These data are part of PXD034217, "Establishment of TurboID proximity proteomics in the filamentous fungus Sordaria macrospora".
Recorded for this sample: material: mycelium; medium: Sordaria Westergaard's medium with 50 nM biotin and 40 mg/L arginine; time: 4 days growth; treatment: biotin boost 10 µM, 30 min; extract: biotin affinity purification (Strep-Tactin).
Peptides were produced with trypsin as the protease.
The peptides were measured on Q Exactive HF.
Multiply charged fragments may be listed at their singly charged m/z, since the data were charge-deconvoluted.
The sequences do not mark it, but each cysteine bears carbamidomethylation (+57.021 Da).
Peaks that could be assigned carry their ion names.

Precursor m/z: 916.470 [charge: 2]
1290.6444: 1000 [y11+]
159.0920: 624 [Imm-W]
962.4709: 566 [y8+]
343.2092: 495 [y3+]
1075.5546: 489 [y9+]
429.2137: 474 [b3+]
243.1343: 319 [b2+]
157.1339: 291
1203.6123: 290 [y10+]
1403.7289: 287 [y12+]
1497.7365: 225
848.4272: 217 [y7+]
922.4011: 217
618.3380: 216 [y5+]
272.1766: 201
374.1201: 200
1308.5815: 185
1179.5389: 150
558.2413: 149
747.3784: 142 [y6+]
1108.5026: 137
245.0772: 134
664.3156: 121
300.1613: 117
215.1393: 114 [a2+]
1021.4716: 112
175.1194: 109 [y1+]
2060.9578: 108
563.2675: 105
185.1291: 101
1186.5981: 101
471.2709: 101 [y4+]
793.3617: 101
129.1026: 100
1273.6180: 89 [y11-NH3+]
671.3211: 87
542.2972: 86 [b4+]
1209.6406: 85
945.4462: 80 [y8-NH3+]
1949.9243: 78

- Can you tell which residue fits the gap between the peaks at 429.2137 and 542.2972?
  Taking the difference yields 113.0835, in agreement with leucine or isoleucine (L/I), residue mass 113.0841.

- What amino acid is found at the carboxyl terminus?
  That is arginine (R).

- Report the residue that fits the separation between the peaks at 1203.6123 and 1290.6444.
  The separation is 87.0321, consistent with serine (S) at residue mass 87.0320.

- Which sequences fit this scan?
  IEWLSQLNTEFQPAR
Estimated confidence: almost certain

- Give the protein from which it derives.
  Pyruvate kinase (SMACR_04927, A0A8S8ZME6), residues 15 to 29.

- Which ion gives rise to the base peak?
  The peak at m/z 1290.6444 belongs to y11+, i.e. the last 11 residues (SQLNTEFQPAR), charge 1+.

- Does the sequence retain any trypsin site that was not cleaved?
  No, none.